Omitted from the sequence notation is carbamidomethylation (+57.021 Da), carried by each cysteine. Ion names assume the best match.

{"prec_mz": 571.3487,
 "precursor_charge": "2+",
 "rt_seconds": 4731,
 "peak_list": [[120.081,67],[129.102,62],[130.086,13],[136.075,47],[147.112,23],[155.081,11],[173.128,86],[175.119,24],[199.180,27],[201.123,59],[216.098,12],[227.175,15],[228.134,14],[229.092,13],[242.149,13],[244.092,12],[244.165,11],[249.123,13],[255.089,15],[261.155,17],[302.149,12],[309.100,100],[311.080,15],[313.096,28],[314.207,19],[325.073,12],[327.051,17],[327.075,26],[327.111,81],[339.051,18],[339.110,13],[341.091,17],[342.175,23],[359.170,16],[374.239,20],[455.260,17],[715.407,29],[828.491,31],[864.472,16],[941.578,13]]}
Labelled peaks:
mz,ion
147.112,y1
261.155,y2
374.239,y3
715.407,y6
828.491,y7
941.578,y8
201.123,b2
314.207,b3
129.102,y1-H2O
130.086,y1-NH3
173.128,a2
342.175,int(LNN)
455.260,int(ILNN)
Leading candidate: SLILNNIINK, secure
Mods: none
Calculated monoisotopic mass: 1140.6867 Da
Precursor mass error: -3.3 ppm
Explained intensity: 38%
Bond coverage: 6 of 9
Species: Homo sapiens
Precursor neutral mass: 1140.683 Da
Order not shown by the fragments: S1-L2, N5-I7

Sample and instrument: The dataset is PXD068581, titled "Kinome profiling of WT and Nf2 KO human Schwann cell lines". The specimen is from Homo sapiens. Sample conditions: strain: hTERT ipn02.3 2lambda Schwann cell line; material: cultured Schwann cells; genotype: NF2 knockout; clone: NF2 knockout clone 3; medium: DMEM with 10% fetal bovine serum; extract: multiplexed kinase inhibitor bead (MIB) enrichment. For digestion, trypsin was used. The spectra come from Q Exactive HF, and fragmentation was by HCD.